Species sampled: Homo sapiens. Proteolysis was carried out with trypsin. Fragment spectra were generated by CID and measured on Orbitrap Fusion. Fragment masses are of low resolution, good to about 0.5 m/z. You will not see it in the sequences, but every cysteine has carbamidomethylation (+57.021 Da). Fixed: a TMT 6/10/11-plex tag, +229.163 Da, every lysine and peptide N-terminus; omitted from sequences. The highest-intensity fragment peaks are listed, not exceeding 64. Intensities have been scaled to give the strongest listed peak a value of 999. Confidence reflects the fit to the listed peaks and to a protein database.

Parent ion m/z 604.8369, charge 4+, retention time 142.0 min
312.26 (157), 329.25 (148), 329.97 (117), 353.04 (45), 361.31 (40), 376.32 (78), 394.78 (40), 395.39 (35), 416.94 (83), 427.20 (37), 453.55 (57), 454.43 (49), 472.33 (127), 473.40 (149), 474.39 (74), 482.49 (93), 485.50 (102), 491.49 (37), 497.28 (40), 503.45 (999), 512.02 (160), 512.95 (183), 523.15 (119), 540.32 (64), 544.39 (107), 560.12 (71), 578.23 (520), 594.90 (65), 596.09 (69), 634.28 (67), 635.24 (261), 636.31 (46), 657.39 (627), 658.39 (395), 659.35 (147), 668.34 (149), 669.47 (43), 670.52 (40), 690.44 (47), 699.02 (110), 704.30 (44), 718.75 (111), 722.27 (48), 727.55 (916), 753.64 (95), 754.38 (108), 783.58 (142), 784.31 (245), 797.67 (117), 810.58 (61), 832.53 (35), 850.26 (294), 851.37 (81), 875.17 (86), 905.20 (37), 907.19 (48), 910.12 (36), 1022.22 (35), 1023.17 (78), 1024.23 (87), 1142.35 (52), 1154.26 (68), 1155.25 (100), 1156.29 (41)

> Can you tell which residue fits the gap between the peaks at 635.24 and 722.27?
Taking the difference yields 87.03, in agreement with serine (S), residue mass 87.03.

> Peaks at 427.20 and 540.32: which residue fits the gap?
The observed gap, 113.12, agrees with the residue mass of leucine or isoleucine (L/I), 113.08.

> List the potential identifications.
ELYSQLGEKLEQLDHR
P(correct): 99%
Lower-ranked matches: none

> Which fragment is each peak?
y2 312.26; y3 427.20; y4 540.32; y5 668.34; y9^2 699.02; y10^2 727.55; y10^3 485.50; y11^2 784.31; b2 472.33; b3 635.24; b4 722.27; b6^2 482.49; b9^2 754.38; b10^2 810.58; b11^2 875.17; b4-H2O 704.30; b5-H2O 832.53; y11^3 or y4-NH3 523.15; b3+i 636.31; y5+i 669.47

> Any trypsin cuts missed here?
Count: 1. Location: after K9.

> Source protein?
Negative elongation factor B (NELFB, Q8WX92), residues 539 to 554.